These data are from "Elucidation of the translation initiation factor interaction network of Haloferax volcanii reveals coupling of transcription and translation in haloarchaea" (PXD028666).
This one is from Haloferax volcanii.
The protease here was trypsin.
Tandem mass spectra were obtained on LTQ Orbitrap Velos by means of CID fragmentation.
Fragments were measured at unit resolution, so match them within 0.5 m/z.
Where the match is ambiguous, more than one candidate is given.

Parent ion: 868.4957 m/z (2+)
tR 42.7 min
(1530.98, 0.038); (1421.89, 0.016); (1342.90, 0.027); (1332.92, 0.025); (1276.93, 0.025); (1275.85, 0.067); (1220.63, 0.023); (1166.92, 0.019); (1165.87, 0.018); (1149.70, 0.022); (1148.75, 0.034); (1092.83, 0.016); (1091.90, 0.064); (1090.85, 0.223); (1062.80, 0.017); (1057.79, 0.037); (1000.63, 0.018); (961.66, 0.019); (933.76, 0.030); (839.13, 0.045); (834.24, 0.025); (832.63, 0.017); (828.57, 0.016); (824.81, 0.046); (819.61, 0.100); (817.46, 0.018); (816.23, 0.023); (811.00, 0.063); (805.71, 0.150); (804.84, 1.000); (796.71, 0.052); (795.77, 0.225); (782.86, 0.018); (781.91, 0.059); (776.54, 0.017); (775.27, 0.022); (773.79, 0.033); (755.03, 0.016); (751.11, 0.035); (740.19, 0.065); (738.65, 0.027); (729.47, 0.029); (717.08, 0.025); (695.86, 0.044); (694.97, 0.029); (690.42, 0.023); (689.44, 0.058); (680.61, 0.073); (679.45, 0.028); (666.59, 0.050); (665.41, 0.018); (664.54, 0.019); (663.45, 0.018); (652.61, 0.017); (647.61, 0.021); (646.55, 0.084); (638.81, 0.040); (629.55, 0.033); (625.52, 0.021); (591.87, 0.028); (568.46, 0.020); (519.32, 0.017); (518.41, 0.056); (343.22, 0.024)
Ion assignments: y5 646.55, y9 1057.79, b6 679.45, b10 1090.85, b14 2+ 795.77, y5-NH3 629.55, b12-NH3 1342.90, a9 933.76, y5 iso1 647.61, b10 iso1 1091.90
Candidate: ALLQPRPNAEIRTEK (confident)
Monoisotopic mass: 1734.9741 Da | Error: +1.6 ppm | Matched intensity: 22% | Bond coverage: 3 of 14 | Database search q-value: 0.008 | Source protein: Probable translation initiation factor IF-2 (infB, A0A8T5C3N7) | Location: 287-301 | Taxon: Haloferax volcanii | Measured neutral mass: 1734.977 Da